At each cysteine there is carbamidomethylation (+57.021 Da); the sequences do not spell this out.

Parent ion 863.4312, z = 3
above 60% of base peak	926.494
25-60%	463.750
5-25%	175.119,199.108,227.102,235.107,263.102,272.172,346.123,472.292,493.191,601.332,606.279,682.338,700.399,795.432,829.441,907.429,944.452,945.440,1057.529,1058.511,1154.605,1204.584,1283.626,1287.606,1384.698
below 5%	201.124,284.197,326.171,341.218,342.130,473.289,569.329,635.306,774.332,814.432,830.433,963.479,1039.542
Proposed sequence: (ac)-DFPEDGLKIFTEDLPEVESLPR
Estimated confidence: 55%
Next best: DFPEDGLK(ac)IFTEDLPEVESLPR [45%]
Too few site-determining ions to place the modification firmly.
Neutral mass: 2587.272 Da
Peak annotations (top candidate):
y1	175.119
y2	272.172
y4	472.292
y5	601.332
y6	700.399
y7	829.441
y8	926.494
y8^2	463.750
y10	1154.605
y12	1384.698
b9	1057.529
b10	1204.584
int(PE-CO)	199.108
int(SL)	201.124
int(PE)	227.102
int(DLP)	326.171
int(PED)	342.130
int(TED)	346.123
int(FTED)	493.191

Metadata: Organism(s): Homo sapiens. A COFRADIC protocol is applied to enrich ubiquitinated peptides from a native human Jurkat cell lysate and map endogenous ubiquitination sites without tagged ubiquitin or remnant antibodies. A single lysate was processed and its COFRADIC fractions were analysed separately by LC-MS/MS. Protein amino groups acetylated, ubiquitin removed by USP2 catalytic core, freed lysine amines chemically tagged; ubiquitinated peptides isolated by COFRADIC fractionation; LC-MS/MS on Q Exactive. The sample: run type: fraction series; strain: Jurkat; material: cell lysate; extract: ubiquitinated peptides (COFRADIC enrichment); method: Q Exactive. Protease: trypsin. Spectra were acquired by HCD fragmentation.